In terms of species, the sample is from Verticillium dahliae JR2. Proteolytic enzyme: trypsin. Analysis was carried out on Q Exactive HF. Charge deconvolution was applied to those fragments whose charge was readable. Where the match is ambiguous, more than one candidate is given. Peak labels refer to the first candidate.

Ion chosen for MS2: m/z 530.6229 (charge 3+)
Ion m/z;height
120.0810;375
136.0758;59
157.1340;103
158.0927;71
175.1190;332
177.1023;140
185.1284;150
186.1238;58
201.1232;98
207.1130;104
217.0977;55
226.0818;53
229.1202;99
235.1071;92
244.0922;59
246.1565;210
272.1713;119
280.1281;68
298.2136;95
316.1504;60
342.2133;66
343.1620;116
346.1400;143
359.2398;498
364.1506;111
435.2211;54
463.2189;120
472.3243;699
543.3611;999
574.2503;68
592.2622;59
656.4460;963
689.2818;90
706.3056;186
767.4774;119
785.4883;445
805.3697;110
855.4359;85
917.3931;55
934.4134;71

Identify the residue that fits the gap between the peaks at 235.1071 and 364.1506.
The step is 129.0435; glutamate (E) has residue mass 129.0426 and matches it.

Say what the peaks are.
Imm-F	120.0810
internal-LA-CO	157.1340
y1-NH3	158.0927
y1	175.1190
internal-LA	185.1284
internal-EV-CO	201.1232
a2	207.1130
b2-H2O	217.0977
internal-EN-H2O	226.0818
internal-EV	229.1202
b2	235.1071
internal-EN	244.0922
y2	246.1565
internal-LAL	298.2136
internal-SEV	316.1504
y3-NH3	342.2133
internal-VEN	343.1620
b3-H2O	346.1400
y3	359.2398
b3	364.1506
a4	435.2211
b4	463.2189
y4	472.3243
y5	543.3611
b5-H2O	574.2503
b5	592.2622
y6	656.4460
b6-NH3	689.2818
b6	706.3056
y7-H2O	767.4774
y7	785.4883
b7	805.3697
b8-NH3	917.3931
b8	934.4134

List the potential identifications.
1) FSEVENVELALLAR (99%)

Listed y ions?
y1, y2, y3, y4, y5, y6 and y7.

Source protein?
glycine--tRNA ligase (BJF96_g1713, A0A2J8ESR8), residues 287 to 300 (other genes whose proteins hold it: 1).